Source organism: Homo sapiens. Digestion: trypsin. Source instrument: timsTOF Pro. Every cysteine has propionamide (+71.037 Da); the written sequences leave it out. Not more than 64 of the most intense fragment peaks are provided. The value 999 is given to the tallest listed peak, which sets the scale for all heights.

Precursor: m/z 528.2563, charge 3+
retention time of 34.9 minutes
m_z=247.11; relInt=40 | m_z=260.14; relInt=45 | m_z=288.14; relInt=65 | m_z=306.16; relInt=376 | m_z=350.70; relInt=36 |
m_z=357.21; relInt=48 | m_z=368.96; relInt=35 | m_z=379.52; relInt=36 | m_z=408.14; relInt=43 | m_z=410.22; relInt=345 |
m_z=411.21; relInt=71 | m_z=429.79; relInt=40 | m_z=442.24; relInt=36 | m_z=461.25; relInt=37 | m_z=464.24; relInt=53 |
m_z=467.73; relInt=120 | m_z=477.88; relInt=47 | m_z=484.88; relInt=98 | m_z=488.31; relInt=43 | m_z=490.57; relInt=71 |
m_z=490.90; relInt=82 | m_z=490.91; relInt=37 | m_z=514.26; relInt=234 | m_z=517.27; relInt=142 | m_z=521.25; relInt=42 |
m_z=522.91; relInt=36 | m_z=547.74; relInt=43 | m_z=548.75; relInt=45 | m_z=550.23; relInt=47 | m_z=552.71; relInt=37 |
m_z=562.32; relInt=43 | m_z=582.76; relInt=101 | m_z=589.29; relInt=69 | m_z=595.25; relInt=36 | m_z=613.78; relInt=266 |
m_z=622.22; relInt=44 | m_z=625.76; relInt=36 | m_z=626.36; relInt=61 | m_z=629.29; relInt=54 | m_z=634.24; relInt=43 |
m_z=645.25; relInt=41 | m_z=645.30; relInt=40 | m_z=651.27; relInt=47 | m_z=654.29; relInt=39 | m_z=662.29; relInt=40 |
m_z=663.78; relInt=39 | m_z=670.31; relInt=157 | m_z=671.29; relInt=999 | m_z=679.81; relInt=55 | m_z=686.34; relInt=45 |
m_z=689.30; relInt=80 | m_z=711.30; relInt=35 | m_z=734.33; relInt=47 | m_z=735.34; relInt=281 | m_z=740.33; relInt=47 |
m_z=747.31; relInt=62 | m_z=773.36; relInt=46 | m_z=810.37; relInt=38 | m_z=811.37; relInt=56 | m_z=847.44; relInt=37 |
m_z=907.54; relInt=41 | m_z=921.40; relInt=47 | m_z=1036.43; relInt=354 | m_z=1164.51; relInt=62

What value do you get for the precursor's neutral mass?
1581.747 Da, found by subtracting 1.00728 from the m/z and multiplying the difference by 3.

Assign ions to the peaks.
306.16 y2 +MR, 550.23 y4 +ED, 410.22 y6^2 +LR, 467.73 y7^2 +D, 613.78 y9^2 +YE, 671.29 y10^2 +D, 735.34 y11^2 +K, 490.57 y11^3, 357.21 b3 +LKD, 517.27 b8^2, 689.30 y5-NH3, 662.29 y10-H2O^2, 747.31 b6-NH3, 408.14 int DYE, 514.26 int EDLR, 490.90 y11^3+i

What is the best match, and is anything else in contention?
LKDYEDLREDMR (0.99)